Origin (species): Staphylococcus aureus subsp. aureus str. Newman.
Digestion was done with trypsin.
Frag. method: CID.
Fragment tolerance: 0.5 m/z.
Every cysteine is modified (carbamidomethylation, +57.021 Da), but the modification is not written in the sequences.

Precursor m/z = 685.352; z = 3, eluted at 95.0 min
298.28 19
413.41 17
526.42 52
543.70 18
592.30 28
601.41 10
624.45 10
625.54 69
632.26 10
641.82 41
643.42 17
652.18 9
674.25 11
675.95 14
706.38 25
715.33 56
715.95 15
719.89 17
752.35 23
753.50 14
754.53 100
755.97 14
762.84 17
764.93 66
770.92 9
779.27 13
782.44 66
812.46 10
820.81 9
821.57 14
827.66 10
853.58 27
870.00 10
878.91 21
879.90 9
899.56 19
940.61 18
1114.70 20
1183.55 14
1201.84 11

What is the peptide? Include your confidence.
AAEELEK[Label:13C(6)15N(2)]DGYSVEVIDLR[Label:13C(6)15N(4)] - 99%

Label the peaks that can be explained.
y2 298.28, y3 413.41, y4 526.42, b11++ 601.41, y5 625.54, b12-H2O++ 641.82, b6 643.42, y12++ or b13-H2O++ 706.38, b13++ 715.33, y6 754.53, b14-H2O++ 755.97, b14++ 764.93, y13++ 770.92, b15-H2O++ 812.46, b15++ 821.57, y14++ 827.66, y7 853.58, b16-H2O++ 870.00, b16++ 878.91, y8 940.61, b10 1114.70

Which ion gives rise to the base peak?
The peak at m/z 754.53 is y6: the last 6 residues (EVIDLR), charge 1+.